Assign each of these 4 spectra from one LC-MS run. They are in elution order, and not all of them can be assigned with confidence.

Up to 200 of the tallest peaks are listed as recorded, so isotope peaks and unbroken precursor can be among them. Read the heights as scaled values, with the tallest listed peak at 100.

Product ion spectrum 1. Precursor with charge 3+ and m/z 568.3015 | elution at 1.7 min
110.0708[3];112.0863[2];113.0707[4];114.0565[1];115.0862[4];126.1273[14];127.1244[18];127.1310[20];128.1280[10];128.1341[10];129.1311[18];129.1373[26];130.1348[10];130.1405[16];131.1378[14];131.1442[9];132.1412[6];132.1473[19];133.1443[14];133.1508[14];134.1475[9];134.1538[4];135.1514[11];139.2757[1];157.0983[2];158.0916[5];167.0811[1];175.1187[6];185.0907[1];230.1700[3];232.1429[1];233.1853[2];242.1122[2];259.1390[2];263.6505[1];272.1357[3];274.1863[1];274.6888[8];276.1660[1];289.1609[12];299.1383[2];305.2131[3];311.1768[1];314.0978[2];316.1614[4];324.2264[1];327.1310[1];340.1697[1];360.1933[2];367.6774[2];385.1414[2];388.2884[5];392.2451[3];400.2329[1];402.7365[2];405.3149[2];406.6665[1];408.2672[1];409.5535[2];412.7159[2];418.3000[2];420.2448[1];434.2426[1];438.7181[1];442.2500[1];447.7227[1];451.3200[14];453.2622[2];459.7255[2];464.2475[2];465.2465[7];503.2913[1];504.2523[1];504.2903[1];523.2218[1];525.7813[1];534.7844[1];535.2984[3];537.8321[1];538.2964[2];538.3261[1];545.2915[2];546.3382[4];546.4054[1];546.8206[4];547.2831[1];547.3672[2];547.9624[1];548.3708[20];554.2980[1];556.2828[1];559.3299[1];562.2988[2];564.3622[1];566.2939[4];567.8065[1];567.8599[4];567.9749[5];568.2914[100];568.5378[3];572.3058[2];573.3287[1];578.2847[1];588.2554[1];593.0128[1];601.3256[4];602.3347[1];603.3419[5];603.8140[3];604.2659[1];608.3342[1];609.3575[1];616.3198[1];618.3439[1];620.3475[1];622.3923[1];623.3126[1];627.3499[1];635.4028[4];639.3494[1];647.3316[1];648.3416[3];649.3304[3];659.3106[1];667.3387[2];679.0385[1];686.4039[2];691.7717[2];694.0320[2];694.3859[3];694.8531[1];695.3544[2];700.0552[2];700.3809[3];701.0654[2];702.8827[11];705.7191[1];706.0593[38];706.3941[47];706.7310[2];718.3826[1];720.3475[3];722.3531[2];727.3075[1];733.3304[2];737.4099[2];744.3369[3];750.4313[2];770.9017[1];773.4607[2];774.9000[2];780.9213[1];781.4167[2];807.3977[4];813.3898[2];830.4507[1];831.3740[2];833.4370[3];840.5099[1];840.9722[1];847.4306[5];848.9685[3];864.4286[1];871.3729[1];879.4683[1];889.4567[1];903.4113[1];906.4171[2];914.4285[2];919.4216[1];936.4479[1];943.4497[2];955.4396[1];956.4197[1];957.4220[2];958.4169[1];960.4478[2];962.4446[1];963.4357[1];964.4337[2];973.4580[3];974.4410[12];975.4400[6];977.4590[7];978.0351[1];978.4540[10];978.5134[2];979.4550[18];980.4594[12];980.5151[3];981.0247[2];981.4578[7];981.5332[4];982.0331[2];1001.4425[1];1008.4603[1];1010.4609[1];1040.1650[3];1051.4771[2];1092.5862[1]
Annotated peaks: 112.0863 immonium R-NH3, 126.1273 reporter, 127.1244 reporter, 127.1310 reporter, 128.1280 reporter, 128.1341 reporter, 129.1311 reporter, 129.1373 reporter, 130.1348 reporter, 130.1405 reporter, 131.1378 reporter, 131.1442 reporter, 132.1412 reporter, 132.1473 reporter, 133.1443 reporter, 133.1508 reporter, 134.1475 reporter, 134.1538 reporter, 135.1514 reporter, 274.6888 y2++, 305.2131 tag ion, 451.3200 y1, 465.2465 b1, 538.2964 a2, 548.3708 y2, 562.2988 parent-NH3+++, 566.2939 b2, 567.9749 parent+++, 635.4028 y3, 639.3494 a3, 649.3304 b3-H2O, 667.3387 b3, 750.4313 y4, 879.4683 y5
Potential peptides:
1. (tmtpro)-C(cam)TTREDSPK(tmtpro) isolated at M+1	0.90
Monoisotopic mass: 1700.9013 Da
Explained intensity: 36%

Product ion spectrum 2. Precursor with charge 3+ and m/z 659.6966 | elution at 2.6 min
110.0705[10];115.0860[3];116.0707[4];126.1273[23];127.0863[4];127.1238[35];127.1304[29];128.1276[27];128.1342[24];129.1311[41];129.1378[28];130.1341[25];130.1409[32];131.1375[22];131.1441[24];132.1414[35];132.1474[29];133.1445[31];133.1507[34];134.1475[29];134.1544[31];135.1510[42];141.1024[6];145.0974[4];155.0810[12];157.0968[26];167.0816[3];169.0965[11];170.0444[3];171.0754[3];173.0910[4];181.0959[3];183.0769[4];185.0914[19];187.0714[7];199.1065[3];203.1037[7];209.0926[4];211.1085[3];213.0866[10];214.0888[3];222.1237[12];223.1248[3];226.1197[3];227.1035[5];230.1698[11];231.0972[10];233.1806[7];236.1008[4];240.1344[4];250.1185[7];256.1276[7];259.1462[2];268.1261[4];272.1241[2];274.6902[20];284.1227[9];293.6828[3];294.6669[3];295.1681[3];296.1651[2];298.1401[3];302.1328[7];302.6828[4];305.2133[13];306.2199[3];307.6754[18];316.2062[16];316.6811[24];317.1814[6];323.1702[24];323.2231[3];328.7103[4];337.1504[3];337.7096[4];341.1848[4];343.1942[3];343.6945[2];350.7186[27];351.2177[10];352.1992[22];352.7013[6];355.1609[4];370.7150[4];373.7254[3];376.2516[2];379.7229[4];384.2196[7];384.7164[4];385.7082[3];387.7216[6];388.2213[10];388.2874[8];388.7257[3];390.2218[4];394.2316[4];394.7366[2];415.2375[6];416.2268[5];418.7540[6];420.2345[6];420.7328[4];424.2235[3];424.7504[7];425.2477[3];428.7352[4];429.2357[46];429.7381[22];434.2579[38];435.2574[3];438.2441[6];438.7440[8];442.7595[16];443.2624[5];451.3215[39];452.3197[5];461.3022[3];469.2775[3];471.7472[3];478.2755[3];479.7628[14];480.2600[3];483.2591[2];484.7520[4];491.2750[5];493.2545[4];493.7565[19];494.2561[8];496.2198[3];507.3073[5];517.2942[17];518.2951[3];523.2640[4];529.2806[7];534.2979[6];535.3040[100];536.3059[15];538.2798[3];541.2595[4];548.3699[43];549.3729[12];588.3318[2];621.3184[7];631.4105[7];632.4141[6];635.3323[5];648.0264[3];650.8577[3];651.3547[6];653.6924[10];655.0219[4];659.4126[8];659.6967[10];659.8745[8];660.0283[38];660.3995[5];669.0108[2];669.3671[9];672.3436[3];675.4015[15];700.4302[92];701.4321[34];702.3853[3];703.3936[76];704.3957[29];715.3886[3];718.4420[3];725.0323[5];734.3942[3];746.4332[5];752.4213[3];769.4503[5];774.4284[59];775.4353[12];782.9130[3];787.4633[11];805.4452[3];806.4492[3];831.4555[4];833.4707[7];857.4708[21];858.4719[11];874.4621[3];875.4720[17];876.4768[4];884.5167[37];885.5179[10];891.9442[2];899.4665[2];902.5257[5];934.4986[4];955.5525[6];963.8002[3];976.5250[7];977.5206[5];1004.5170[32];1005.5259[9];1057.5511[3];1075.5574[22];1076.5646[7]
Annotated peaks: 126.1273 reporter, 127.1238 reporter, 127.1304 reporter, 128.1276 reporter, 128.1342 reporter, 129.1311 reporter, 129.1378 reporter, 130.1341 reporter, 130.1409 reporter, 131.1375 reporter, 131.1441 reporter, 132.1414 reporter, 132.1474 reporter, 133.1445 reporter, 133.1507 reporter, 134.1475 reporter, 134.1544 reporter, 135.1510 reporter, 141.1024 internal-PA-CO, 145.0974 internal-AT-CO, 155.0810 internal-AT-H2O, 157.0968 internal-PS-CO, 167.0816 internal-PS-H2O, 169.0965 internal-PA, 171.0754 internal-ST(-h2o), 173.0910 internal-AT, 181.0959 internal-T(-h2o)P, 185.0914 internal-PS, 199.1065 internal-TP, 203.1037 internal-TE-CO, 213.0866 internal-TE-H2O, 214.0888 internal-TE-H2O isotope, 231.0972 internal-TE, 240.1344 internal-PAA, 256.1276 internal-APS, 272.1241 internal-PSS, 274.6902 y2++, 284.1227 internal-ATE-H2O, 298.1401 internal-EAP, 302.1328 internal-ATE, 305.2133 tag ion, 306.2199 tag ion isotope, 316.2062 y3++, 350.7186 y4-H2O++, 351.2177 y4-H2O++ isotope, 355.1609 internal-PSST(-h2o), 394.2316 y5-H2O++, 394.7366 y5-H2O++ isotope, 434.2579 b1, 435.2574 b1 isotope, 442.7595 y6-H2O++, 443.2624 y6-H2O++ isotope, 451.3215 y1, 478.2755 y7-H2O++, 507.3073 a2, 517.2942 b2-H2O, 518.2951 b2-H2O isotope, 535.3040 b2, 536.3059 b2 isotope, 541.2595 internal-PAATEA, 548.3699 y2, 549.3729 y2 isotope, 631.4105 y3, 653.6924 parent-H2O+++, 659.6967 parent+++, 675.4015 a4, 700.4302 y4-H2O, 701.4321 y4-H2O isotope, 703.3936 b4, 704.3957 b4 isotope, 718.4420 y4, 746.4332 a5, 774.4284 b5, 775.4353 b5 isotope, 787.4633 y5-H2O, 857.4708 b6-H2O, 858.4719 b6-H2O isotope, 875.4720 b6, 876.4768 b6 isotope, 884.5167 y6-H2O, 885.5179 y6-H2O isotope, 902.5257 y6, 955.5525 y7-H2O, 976.5250 a7, 977.5206 a7 isotope, 1004.5170 b7, 1005.5259 b7 isotope, 1057.5511 b8-H2O, 1075.5574 b8, 1076.5646 b8 isotope
Potential peptides:
1. (tmtpro)-ETPAATEAPSST(-h2o)PK(tmtpro)	0.80

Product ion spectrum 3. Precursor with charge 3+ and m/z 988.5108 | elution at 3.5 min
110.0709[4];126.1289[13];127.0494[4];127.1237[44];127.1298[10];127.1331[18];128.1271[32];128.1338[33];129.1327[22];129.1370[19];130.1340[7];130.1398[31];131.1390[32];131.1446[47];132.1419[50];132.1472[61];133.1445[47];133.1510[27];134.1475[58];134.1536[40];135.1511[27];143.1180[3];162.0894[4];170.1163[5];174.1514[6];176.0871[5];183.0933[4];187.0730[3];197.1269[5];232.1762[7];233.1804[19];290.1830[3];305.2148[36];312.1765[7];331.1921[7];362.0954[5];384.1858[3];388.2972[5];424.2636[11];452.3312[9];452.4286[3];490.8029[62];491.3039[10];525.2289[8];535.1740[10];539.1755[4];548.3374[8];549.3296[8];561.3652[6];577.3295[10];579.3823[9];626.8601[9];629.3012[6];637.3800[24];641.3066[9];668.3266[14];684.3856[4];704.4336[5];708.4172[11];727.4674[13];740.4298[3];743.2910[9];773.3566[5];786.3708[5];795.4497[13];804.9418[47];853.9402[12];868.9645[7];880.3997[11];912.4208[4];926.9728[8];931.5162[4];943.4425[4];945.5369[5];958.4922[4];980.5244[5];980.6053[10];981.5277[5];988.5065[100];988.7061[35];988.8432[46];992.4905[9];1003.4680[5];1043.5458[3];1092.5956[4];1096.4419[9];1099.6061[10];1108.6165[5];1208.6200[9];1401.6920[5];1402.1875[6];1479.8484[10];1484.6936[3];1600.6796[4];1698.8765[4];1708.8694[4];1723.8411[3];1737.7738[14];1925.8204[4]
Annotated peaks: 126.1289 reporter, 127.1237 reporter, 127.1298 reporter, 127.1331 reporter, 128.1271 reporter, 128.1338 reporter, 129.1327 reporter, 129.1370 reporter, 130.1340 reporter, 130.1398 reporter, 131.1390 reporter, 131.1446 reporter, 132.1419 reporter, 132.1472 reporter, 133.1445 reporter, 133.1510 reporter, 134.1475 reporter, 134.1536 reporter, 135.1511 reporter, 305.2148 tag ion, 490.8029 b3++, 491.3039 b3++ isotope, 561.3652 y2-H2O, 579.3823 y2, 626.8601 b6++, 708.4172 y3, 740.4298 b8++, 795.4497 y4, 804.9418 b9++, 926.9728 b11++, 980.5244 y6, 980.6053 b3, 981.5277 y6 isotope, 988.5065 parent+++, 988.8432 parent+++ isotope, 992.4905 b12++, 1479.8484 b8, 1484.6936 y10
Potential peptides:
1. (tmtpro)-QK(tmtpro)N(deam)SGQNLEEDMGQSEQK(tmtpro)	0.95
Monoisotopic mass: 2962.5124 Da
Explained intensity: 70%

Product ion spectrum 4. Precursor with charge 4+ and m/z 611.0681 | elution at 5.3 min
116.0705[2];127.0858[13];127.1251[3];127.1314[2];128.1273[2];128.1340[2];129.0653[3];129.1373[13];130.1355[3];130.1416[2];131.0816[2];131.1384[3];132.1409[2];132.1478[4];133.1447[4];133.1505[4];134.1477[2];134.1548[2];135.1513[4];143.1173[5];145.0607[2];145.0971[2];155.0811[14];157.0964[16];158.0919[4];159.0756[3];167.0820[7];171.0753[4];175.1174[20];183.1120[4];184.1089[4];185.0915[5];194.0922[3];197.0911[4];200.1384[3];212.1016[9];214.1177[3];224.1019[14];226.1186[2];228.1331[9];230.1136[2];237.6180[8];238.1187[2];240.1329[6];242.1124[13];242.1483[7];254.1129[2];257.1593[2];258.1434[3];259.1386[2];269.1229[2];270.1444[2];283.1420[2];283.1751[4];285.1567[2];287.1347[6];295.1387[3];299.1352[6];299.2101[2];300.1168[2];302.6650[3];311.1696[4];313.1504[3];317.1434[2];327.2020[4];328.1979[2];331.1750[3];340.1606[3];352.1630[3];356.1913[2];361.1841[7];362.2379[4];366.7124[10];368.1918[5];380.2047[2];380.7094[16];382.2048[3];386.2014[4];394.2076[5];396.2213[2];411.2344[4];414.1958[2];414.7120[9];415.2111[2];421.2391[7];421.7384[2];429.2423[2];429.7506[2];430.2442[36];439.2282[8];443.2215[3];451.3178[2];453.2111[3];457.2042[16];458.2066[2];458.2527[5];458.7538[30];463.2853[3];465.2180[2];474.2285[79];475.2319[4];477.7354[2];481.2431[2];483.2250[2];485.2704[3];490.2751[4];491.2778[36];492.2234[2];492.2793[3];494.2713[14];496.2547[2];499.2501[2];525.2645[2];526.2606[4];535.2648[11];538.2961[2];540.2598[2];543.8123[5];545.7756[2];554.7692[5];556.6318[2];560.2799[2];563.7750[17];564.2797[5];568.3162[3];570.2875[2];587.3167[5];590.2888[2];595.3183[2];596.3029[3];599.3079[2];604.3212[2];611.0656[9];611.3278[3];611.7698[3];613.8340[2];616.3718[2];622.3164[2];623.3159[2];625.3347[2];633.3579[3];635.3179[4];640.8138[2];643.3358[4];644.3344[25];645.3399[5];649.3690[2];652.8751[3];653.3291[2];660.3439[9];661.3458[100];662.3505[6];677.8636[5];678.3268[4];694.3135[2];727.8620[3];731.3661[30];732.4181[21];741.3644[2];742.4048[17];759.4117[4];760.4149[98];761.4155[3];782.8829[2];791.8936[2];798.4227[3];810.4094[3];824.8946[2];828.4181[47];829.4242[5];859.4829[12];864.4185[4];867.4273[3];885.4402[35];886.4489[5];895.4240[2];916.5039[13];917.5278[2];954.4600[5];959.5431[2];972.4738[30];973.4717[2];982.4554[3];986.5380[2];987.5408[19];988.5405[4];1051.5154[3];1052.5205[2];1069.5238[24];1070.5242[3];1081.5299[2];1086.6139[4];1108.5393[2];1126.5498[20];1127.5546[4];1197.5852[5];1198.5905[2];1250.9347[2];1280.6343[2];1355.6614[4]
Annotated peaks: 127.0858 internal-GP-CO, 127.1251 reporter, 127.1314 reporter, 128.1273 reporter, 128.1340 reporter, 129.0653 internal-GA, 129.1373 reporter, 130.1355 reporter, 130.1416 reporter, 131.0816 internal-GT-CO, 131.1384 reporter, 132.1409 reporter, 132.1478 reporter, 133.1447 reporter, 133.1505 reporter, 134.1477 reporter, 134.1548 reporter, 135.1513 reporter, 145.0607 internal-SG, 155.0811 internal-GP, 157.0964 internal-GV, 158.0919 y1-NH3, 159.0756 internal-GT, 167.0820 internal-PS-H2O, 171.0753 internal-P(ox)G, 175.1174 y1, 185.0915 internal-PS, 212.1016 internal-GTA-H2O, 224.1019 internal-GPS-H2O, 226.1186 internal-AGP, 228.1331 internal-VGA, 230.1136 internal-GTA, 237.6180 y4++, 238.1187 y4++ isotope, 240.1329 internal-VGT-H2O, 242.1124 internal-GPS, 258.1434 internal-VGT, 270.1444 internal-P(ox)GV, 285.1567 y5-H2O++, 287.1347 y2-NH3, 299.1352 internal-GPSG, 300.1168 internal-EP(ox)G, 313.1504 internal-AGPS, 327.2020 internal-VVGA, 361.1841 y3, 362.2379 b1, 414.7120 y8++, 415.2111 y8++ isotope, 443.2215 y9++, 457.2042 y4-NH3, 458.2066 y4-NH3 isotope, 463.2853 a2, 474.2285 y4, 475.2319 y4 isotope, 477.7354 y10-H2O++, 491.2778 b2, 492.2793 b2 isotope, 525.2645 internal-PSGLP(ox)G, 526.2606 y11-H2O++, 535.2648 y11++, 554.7692 y12-H2O++, 563.7750 y12++, 564.2797 y12++ isotope, 570.2875 y5-NH3, 587.3167 y5, 590.2888 y13-H2O++, 604.3212 b3, 611.0656 parent++++, 640.8138 y14-H2O++, 643.3358 b4-H2O, 644.3344 y6, 645.3399 y6 isotope, 661.3458 b4, 662.3505 b4 isotope, 678.3268 y15++, 727.8620 y16++, 731.3661 y7, 732.4181 a5, 742.4048 b5-H2O, 760.4149 b5, 761.4155 b5 isotope, 782.8829 y18-H2O++, 791.8936 y18++, 810.4094 y8-H2O, 828.4181 y8, 829.4242 y8 isotope, 859.4829 b6, 867.4273 y9-H2O, 885.4402 y9, 886.4489 y9 isotope, 916.5039 b7, 954.4600 y10-H2O, 959.5431 a8, 972.4738 y10, 973.4717 y10 isotope, 987.5408 b8, 988.5405 b8 isotope, 1051.5154 y11-H2O, 1052.5205 y11-H2O isotope, 1069.5238 y11, 1070.5242 y11 isotope, 1086.6139 b9, 1108.5393 y12-H2O, 1126.5498 y12, 1127.5546 y12 isotope, 1197.5852 y13, 1198.5905 y13 isotope, 1280.6343 y14-H2O, 1355.6614 y15
Potential peptides:
1. (tmtpro)-GEP(ox)GVVGAVGTAGPSGPSGLP(ox)GER	0.75

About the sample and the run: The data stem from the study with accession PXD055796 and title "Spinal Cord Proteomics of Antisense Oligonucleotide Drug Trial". The material is from Homo sapiens. Sample conditions: run type: fraction series; material: spinal cord tissue; extract: high-pH reversed-phase peptide fraction; fraction: 57. Proteolysis was carried out with trypsin. Instrument used: Orbitrap Astral. Fragmentation used: HCD.